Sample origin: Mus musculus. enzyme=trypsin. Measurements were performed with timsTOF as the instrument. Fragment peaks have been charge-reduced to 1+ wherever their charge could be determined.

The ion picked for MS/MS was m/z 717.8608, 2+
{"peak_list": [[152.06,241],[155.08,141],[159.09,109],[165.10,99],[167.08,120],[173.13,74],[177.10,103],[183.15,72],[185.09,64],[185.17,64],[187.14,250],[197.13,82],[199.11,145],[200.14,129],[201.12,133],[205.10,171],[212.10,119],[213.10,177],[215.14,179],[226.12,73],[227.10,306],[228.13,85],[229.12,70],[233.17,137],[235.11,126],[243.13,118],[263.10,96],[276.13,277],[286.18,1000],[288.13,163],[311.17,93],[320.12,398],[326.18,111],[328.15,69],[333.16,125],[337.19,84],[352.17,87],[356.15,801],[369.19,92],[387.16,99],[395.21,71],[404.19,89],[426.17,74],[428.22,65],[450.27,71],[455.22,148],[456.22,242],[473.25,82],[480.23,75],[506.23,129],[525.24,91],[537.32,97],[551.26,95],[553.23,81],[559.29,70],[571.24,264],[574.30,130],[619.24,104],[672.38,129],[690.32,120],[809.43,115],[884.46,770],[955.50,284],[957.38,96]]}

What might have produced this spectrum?
FGFQAPNVTFLHG (confidence 99%)

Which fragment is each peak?
177.10 -> a2 | 205.10 -> b2 | 213.10 -> y2 | 311.17 -> int. PNV | 326.18 -> y3 | 333.16 -> int. GFQ | 337.19 -> y6++ | 352.17 -> b3 | 404.19 -> int. GFQA | 473.25 -> y4 | 480.23 -> b4 | 551.26 -> b5 | 559.29 -> int. PNVTF | 574.30 -> y5 | 884.46 -> y8 | 955.50 -> y9